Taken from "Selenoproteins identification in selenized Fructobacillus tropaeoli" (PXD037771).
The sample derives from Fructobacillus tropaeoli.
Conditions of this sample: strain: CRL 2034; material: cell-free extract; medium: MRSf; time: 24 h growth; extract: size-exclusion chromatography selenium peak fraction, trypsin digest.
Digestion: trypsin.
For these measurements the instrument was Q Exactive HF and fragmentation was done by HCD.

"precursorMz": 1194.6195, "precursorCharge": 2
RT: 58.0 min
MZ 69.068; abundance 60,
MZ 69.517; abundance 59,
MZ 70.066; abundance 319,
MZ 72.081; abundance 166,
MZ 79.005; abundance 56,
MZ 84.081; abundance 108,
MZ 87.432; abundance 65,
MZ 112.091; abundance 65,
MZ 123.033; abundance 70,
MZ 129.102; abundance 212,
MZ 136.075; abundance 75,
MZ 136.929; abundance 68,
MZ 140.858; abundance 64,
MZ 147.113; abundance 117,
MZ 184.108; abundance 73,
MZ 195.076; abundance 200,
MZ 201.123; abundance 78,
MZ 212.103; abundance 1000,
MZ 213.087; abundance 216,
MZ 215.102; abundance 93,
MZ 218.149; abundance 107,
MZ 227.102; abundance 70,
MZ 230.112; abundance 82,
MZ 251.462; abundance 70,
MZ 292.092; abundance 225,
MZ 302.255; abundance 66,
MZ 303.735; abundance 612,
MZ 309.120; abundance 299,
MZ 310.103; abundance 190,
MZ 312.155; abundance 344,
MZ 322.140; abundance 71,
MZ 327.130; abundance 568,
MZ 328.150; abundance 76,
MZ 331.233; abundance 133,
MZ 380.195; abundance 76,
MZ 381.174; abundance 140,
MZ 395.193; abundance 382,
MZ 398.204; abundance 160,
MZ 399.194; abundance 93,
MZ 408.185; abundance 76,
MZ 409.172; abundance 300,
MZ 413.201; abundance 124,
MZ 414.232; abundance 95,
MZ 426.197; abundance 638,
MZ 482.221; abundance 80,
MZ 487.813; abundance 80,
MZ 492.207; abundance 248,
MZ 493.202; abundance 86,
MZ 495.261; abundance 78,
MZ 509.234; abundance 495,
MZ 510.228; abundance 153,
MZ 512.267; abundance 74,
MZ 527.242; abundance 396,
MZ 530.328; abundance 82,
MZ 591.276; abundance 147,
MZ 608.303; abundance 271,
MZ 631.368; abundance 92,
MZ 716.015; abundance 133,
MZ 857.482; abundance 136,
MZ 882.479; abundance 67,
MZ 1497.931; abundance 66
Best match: NPDVTVGYTQELLTPETAQLAK - 0.90
Mods: none
Theoretical neutral mass: 2387.2220 Da
Error: +1.0 ppm
Explained intensity: 69%
Bonds covered: 10 of 21
Order not shown by the fragments: N1-P2, V6-T14, P15-E16, A18-Q19
Marked peaks: {"70.07": "Imm-P", "72.08": "Imm-V", "84.08": "Imm-K-17", "129.10": "y1-18", "136.08": "Imm-Y", "147.11": "y1", "184.11": "a2", "195.08": "b2-17", "201.12": "y2-17", "212.10": "b2", "213.09": "internal-PD", "215.10": "internal-DV", "218.15": "y2", "227.10": "internal-PE", "230.11": "internal-TQ", "309.12": "b3-18", "310.10": "b3-17", "312.16": "internal-PDV", "322.14": "internal-GYT", "327.13": "b3", "328.15": "internal-TPE", "331.23": "y3", "398.20": "a4", "408.19": "b4-18", "409.17": "b4-17", "413.20": "internal-PDVT", "414.23": "internal-TAQL", "426.20": "b4", "509.23": "b5-18", "512.27": "internal-PDVTV", "527.24": "b5", "530.33": "y5", "608.30": "b6-18", "631.37": "y6", "857.48": "y8"}